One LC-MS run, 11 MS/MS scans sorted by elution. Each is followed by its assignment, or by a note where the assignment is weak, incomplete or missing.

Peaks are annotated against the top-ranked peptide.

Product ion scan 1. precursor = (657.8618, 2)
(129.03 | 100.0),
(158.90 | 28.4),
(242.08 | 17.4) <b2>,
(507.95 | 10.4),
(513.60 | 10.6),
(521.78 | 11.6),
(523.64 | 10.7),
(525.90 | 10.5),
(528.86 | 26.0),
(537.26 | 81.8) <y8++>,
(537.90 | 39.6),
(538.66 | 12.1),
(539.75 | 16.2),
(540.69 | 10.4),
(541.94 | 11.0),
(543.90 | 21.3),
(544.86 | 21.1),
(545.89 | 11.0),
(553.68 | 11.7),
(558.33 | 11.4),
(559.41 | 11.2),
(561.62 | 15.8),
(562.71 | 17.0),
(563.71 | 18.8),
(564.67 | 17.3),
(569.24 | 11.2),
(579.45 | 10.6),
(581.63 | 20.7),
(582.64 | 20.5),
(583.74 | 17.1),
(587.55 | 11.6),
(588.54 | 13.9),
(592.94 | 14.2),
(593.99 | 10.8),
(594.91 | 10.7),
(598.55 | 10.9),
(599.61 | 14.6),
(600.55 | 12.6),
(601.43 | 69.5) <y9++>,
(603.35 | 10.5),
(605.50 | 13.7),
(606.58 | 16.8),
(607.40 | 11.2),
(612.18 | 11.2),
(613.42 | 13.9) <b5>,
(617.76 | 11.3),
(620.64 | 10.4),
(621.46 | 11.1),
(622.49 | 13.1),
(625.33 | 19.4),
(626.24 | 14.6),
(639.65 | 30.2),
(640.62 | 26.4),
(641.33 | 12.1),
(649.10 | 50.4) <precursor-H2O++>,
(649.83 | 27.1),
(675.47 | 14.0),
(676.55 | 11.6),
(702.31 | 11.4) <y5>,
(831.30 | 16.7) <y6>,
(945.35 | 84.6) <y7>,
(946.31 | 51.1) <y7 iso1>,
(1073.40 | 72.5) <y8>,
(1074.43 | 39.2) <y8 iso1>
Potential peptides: {"LKKNENE[Carbamidomethyl]LNR": "favoured"}

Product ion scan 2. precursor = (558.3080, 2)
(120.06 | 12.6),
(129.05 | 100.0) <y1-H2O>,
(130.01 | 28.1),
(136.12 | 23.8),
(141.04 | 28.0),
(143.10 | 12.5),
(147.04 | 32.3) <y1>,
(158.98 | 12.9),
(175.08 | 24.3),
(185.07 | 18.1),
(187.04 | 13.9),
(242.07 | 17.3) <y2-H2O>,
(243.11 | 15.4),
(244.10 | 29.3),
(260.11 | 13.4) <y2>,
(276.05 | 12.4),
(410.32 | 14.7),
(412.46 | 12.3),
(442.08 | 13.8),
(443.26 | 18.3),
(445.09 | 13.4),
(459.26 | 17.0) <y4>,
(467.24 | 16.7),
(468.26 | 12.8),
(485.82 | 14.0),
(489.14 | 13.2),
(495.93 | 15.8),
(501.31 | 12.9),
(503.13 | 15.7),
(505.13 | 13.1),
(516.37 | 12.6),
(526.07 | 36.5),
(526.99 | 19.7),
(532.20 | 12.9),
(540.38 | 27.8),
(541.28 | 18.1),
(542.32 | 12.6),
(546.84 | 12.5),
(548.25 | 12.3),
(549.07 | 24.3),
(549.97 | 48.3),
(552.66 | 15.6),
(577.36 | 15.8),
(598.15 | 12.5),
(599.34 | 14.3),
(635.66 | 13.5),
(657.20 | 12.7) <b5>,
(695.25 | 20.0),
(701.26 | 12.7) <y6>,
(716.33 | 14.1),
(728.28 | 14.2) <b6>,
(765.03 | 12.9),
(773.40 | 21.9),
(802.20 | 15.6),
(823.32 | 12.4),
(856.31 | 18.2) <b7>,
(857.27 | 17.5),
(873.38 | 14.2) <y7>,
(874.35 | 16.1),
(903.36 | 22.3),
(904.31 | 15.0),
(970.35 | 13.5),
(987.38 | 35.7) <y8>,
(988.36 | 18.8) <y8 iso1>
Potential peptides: {"KND[Carbamidomethyl]LEAQLK": "favoured", "KNDLE[Carbamidomethyl]AQLK": "outside chance"}
Localization is not certain.

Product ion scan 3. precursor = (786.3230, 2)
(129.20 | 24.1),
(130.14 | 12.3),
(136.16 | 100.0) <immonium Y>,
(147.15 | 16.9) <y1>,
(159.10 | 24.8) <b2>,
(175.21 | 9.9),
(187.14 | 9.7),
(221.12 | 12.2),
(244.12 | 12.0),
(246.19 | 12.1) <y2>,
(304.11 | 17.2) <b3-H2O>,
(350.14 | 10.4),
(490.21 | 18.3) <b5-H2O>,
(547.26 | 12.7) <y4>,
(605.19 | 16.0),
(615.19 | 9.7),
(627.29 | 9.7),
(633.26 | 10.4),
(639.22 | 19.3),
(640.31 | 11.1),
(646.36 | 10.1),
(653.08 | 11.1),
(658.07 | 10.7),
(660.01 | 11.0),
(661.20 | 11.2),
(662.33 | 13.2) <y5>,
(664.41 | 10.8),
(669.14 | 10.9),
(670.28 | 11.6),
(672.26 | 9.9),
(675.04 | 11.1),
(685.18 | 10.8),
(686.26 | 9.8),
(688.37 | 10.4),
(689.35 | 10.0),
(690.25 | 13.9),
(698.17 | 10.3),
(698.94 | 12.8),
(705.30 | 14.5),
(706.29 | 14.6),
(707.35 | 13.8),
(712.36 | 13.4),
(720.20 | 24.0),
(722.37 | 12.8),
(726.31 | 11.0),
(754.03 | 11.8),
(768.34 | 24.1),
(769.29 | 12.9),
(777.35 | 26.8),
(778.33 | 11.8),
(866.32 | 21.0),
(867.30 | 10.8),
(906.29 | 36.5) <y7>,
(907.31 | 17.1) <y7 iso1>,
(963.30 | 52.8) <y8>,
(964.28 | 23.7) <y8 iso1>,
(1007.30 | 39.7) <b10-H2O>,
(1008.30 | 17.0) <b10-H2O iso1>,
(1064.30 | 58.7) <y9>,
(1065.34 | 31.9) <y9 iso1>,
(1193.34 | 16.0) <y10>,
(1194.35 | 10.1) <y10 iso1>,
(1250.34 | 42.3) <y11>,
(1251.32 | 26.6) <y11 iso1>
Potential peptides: {"GTYGETGEDDDE[Carbamidomethyl]VK": "outside chance", "GTYGETGEDDD[Carbamidomethyl]EVK": "outside chance", "GTYGE[Carbamidomethyl]TGEDDDEVK": "outside chance", "GTYGETGEDD[Carbamidomethyl]DEVK": "outside chance"}
Localization is not certain.

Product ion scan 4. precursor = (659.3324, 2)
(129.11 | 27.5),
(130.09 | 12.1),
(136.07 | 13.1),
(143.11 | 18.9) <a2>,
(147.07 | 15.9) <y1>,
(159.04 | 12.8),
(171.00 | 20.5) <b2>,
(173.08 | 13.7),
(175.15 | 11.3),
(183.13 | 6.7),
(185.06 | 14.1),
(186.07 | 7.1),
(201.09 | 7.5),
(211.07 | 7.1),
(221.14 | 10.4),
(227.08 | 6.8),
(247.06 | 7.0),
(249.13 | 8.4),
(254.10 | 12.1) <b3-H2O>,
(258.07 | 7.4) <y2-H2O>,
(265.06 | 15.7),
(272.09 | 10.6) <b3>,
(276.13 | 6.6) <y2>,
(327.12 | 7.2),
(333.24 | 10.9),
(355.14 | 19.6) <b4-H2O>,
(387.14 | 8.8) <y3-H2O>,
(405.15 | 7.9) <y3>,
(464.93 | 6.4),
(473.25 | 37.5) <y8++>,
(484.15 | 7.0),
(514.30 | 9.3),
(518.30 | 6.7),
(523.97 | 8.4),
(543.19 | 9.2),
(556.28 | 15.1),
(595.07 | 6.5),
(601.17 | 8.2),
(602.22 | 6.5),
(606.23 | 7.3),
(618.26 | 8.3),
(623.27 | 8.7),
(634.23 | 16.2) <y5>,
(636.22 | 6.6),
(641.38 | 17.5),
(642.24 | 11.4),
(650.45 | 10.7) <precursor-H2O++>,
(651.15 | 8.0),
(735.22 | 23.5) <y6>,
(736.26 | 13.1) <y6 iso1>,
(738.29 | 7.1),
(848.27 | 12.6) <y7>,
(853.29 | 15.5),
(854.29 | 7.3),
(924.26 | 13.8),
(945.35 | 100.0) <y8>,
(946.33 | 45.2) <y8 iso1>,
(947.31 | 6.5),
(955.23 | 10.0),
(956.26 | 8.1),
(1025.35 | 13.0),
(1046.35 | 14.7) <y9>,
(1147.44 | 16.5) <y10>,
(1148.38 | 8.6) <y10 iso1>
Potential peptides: {"VATTPLTGD[Carbamidomethyl]EEK": "favoured"}

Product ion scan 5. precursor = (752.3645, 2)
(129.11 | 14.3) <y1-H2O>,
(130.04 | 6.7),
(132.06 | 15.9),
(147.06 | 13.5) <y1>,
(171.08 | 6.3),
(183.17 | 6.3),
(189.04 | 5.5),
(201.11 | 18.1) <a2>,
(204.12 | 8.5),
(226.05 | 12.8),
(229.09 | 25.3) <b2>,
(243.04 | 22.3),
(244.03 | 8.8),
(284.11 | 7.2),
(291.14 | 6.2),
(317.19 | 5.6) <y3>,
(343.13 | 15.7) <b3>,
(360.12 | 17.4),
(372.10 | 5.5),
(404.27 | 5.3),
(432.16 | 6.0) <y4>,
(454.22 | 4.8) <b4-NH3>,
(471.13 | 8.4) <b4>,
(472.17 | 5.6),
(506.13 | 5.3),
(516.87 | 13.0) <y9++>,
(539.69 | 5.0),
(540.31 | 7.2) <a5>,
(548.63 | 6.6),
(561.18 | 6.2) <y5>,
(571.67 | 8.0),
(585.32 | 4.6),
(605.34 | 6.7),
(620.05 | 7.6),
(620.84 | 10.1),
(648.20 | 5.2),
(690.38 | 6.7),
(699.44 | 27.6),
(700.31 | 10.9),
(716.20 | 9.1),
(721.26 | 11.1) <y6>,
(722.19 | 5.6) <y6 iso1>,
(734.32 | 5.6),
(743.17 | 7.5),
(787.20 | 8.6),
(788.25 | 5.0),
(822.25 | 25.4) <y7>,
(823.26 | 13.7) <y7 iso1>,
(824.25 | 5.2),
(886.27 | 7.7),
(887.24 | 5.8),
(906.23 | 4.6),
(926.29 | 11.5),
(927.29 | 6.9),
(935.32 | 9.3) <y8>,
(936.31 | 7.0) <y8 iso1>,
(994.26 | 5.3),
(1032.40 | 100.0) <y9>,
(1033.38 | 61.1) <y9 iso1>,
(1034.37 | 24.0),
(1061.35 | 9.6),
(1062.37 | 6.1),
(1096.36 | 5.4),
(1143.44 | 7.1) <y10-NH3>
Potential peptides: {"VENQPITC[Carbamidomethyl]EDAVK at M+1": "secure"}
Share of listed intensity explained: 50%
Organism: Exaiptasia diaphana

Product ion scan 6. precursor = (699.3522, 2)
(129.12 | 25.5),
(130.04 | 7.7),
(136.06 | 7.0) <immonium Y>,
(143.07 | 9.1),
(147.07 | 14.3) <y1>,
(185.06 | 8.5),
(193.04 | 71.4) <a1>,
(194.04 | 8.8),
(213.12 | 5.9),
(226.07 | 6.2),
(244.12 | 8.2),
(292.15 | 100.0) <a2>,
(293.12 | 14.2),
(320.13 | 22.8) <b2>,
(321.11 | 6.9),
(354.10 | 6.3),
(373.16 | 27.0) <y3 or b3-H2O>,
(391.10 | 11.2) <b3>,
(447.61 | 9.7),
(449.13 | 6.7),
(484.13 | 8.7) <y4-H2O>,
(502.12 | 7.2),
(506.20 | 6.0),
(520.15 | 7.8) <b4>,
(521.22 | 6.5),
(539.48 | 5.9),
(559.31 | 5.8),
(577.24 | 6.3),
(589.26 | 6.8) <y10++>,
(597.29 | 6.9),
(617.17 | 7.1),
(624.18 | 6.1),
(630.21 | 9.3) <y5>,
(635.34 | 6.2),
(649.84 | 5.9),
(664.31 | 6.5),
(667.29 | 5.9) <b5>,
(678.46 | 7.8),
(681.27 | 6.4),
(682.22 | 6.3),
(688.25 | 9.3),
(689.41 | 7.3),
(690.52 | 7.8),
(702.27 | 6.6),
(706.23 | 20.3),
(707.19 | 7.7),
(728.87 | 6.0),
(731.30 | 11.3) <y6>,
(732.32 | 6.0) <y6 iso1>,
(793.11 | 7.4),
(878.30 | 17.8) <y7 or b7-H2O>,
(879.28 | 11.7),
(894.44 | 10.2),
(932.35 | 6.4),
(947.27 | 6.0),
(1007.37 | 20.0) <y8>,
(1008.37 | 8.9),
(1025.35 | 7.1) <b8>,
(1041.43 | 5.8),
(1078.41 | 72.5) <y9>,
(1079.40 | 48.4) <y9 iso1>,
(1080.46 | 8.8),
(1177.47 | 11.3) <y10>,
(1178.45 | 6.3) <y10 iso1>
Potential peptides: {"[Carbamidomethyl]-YVAEFTKEPEK": "favoured"}

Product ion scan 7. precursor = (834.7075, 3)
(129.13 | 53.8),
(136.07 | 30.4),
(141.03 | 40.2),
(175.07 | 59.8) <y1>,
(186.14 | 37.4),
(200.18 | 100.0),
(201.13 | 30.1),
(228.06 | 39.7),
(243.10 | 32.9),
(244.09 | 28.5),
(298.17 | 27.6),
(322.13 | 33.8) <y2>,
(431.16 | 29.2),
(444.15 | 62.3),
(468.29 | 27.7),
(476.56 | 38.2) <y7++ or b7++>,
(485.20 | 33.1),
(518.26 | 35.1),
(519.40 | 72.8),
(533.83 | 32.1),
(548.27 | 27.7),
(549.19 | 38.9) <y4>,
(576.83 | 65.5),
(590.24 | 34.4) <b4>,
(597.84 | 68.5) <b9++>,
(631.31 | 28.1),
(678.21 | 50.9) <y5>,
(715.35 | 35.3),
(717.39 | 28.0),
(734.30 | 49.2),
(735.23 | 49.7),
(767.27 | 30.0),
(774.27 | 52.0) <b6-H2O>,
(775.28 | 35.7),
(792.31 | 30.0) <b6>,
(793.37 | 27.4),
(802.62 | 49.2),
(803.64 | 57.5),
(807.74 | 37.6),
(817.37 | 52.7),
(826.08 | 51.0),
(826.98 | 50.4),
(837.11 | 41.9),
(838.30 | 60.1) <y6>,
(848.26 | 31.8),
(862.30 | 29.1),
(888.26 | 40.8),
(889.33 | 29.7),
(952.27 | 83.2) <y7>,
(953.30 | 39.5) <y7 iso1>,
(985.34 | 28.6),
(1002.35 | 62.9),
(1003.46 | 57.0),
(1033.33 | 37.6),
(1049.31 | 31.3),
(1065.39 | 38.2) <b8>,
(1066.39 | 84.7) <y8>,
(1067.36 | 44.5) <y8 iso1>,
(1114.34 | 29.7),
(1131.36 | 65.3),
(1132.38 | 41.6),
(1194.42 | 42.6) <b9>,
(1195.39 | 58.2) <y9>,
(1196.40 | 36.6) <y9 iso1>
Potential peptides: {"[Carbamidomethyl]-KKFESDC[Carbamidomethyl]IELENNC[Carbamidomethyl]ENLM[Oxidation]R": "outside chance", "KKFE[Carbamidomethyl]SDC[Carbamidomethyl]IELENNC[Carbamidomethyl]ENLM[Oxidation]R": "outside chance", "KKFESD[Carbamidomethyl]C[Carbamidomethyl]IELENNC[Carbamidomethyl]ENLM[Oxidation]R": "outside chance", "KKFESDC[Carbamidomethyl]IE[Carbamidomethyl]LENNC[Carbamidomethyl]ENLM[Oxidation]R": "outside chance"}
Localization is not certain.

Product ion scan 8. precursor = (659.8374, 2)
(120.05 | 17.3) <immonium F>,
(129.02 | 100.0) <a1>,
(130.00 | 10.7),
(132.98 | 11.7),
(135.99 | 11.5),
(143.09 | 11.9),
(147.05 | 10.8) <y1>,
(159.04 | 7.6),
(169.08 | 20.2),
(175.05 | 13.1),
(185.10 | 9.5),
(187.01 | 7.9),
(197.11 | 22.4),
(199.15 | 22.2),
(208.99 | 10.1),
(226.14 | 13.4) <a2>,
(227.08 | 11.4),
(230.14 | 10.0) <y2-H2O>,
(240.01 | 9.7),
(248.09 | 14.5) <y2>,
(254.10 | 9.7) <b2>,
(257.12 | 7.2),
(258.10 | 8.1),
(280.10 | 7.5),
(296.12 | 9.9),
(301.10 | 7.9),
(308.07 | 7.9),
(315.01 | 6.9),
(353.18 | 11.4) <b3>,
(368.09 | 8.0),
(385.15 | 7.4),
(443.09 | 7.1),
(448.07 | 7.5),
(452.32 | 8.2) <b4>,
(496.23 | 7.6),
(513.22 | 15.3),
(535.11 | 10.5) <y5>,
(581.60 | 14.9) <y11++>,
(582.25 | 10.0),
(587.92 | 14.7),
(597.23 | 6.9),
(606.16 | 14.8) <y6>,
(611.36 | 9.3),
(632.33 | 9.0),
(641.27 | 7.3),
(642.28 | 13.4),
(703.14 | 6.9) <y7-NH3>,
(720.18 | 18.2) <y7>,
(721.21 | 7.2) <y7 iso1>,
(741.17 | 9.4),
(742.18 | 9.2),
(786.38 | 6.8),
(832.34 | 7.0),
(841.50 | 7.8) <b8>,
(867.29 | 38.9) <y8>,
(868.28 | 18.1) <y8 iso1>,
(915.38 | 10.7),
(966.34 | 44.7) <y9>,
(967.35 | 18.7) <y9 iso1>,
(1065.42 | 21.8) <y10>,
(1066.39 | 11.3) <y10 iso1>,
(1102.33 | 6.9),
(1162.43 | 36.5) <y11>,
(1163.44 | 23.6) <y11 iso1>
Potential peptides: {"[Carbamidomethyl]-VPVVFNAGDDTK": "probable"}
Share of listed intensity explained: 54%
Organism: Exaiptasia diaphana

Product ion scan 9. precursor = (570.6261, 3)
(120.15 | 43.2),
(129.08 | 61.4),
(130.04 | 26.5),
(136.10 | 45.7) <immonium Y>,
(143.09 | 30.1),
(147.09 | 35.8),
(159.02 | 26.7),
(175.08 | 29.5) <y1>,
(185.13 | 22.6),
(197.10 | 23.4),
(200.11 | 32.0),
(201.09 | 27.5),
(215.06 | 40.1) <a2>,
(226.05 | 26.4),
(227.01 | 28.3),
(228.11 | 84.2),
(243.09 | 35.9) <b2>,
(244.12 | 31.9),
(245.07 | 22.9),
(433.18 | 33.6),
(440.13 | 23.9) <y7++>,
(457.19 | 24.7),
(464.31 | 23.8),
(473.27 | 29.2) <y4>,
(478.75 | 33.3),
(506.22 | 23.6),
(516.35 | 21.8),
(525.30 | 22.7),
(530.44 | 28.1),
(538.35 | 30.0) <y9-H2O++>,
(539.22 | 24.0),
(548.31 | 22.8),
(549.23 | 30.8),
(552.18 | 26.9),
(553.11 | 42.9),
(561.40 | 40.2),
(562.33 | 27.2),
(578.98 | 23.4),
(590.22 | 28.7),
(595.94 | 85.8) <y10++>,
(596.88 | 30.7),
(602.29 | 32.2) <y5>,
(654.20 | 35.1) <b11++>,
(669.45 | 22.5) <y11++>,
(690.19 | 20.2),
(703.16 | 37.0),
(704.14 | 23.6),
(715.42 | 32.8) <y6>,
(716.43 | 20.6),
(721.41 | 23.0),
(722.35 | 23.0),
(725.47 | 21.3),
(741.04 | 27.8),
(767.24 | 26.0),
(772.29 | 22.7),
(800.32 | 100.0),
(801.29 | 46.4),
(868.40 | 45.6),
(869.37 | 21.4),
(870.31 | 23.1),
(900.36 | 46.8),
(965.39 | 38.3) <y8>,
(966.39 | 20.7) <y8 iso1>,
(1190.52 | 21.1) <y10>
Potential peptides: {"LEEM[Oxidation]PQSYIEAVKR at M+1": "secure"}
Share of listed intensity explained: 25%

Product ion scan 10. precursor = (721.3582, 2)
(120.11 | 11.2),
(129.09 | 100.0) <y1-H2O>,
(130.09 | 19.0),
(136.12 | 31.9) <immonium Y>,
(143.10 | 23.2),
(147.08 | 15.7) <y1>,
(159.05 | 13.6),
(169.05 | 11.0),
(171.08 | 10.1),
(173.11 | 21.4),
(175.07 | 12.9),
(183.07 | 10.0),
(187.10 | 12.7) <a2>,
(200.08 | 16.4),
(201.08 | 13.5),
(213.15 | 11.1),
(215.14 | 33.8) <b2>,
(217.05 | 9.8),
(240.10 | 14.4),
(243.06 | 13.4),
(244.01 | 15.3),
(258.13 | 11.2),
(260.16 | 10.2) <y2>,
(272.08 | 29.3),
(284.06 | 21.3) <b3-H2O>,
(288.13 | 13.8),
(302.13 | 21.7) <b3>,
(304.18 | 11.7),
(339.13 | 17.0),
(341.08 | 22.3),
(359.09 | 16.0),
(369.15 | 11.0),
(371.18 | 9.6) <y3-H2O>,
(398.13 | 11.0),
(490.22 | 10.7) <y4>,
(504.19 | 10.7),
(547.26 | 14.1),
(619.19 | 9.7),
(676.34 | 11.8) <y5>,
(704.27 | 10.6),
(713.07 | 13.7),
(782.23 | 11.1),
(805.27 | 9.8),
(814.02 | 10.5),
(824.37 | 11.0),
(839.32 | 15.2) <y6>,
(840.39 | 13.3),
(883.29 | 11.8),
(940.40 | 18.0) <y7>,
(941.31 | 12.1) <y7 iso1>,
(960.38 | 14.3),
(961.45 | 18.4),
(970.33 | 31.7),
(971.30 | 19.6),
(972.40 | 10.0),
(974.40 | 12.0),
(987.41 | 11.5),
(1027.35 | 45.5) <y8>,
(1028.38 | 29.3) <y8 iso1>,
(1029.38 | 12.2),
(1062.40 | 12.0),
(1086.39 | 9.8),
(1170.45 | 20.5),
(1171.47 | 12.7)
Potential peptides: {"VDSISTYE[Carbamidomethyl]TELK": "uncertain", "VDSISTYETE[Carbamidomethyl]LK": "outside chance", "[Carbamidomethyl]-VDSISTYETELK": "outside chance", "VD[Carbamidomethyl]SISTYETELK": "outside chance"}
Localization is not certain.

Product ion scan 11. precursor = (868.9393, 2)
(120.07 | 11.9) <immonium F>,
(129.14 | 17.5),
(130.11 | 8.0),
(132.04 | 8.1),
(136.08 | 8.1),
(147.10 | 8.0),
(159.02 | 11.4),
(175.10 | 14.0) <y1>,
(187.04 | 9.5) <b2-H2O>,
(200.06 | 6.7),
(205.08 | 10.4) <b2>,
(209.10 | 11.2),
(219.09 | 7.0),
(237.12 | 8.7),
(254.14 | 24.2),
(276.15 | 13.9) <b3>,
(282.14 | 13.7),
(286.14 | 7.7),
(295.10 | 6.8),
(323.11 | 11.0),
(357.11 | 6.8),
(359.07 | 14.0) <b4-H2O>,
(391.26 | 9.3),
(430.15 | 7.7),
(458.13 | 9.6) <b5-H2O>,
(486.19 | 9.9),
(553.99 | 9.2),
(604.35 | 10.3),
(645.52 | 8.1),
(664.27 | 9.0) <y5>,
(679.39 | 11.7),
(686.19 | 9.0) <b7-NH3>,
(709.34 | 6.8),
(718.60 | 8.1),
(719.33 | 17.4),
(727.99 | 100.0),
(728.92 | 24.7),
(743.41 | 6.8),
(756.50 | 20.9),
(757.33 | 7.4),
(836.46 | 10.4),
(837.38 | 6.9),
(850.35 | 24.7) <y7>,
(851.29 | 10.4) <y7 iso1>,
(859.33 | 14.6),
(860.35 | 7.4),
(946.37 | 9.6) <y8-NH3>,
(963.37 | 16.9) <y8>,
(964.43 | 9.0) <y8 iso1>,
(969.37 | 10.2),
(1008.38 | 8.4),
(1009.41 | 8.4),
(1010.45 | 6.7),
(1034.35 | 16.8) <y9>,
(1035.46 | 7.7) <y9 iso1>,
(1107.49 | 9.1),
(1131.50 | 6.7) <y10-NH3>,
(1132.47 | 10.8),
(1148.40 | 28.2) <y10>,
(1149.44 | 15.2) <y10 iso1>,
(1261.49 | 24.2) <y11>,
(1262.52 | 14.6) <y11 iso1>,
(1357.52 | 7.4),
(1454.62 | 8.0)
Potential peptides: {"M[Oxidation]GATVLNALGEGE[Carbamidomethyl]FVR": "favoured", "M[Oxidation]GATVLNALGE[Carbamidomethyl]GEFVR": "outside chance"}
Localization is not certain.

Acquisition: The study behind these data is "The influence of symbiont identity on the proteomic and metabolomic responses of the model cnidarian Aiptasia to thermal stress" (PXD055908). Sample organism: Exaiptasia diaphana. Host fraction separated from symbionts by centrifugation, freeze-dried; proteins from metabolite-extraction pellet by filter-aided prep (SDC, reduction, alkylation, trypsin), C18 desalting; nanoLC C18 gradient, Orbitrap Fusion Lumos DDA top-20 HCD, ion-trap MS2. Sample details: material: host tissue fraction (symbionts removed). The proteins underwent trypsin digestion. Tandem mass spectra were obtained on Orbitrap Fusion Lumos by means of HCD fragmentation. Fragments were measured at unit resolution, so match them within 0.5 m/z.